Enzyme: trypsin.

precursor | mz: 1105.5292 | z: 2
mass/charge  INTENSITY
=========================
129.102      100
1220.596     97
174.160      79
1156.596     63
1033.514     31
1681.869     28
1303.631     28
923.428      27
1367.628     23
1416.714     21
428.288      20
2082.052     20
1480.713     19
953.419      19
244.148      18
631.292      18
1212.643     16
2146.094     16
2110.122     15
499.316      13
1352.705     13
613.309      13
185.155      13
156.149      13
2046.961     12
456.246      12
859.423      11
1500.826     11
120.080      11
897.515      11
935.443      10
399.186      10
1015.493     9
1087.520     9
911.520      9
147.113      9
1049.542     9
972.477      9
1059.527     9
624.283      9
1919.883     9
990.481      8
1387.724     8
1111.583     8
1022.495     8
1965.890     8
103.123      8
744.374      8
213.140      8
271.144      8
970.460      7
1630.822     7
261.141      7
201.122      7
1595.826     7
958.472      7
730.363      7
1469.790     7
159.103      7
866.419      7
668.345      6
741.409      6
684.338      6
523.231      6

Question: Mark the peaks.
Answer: b2 (201.12) | b4-18 (399.19) | y5 (523.23) | y6 (624.28) | b6 (631.29) | b7 (730.36) | y9-64 (859.42) | y9 (923.43) | b9-18 (972.48) | b9 (990.48) | y10 (1022.50) | y12-64 (1156.60) | y12 (1220.60) | y13-64 (1303.63) | y13 (1367.63) | y14-64 (1416.71) | y14 (1480.71) | y16-64 (1630.82)

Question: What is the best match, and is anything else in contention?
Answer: VTESVDVLM[Oxidation]PTVGEITGGSM[Oxidation]R (90%)

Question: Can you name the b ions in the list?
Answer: b2, b6, b7 and b9.

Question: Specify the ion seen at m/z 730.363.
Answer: The signal at m/z 730.363 corresponds to b7, namely the first 7 residues (VTESVDV), charge 1+.

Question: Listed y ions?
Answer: y5, y6, y9, y10, y12, y13 and y14.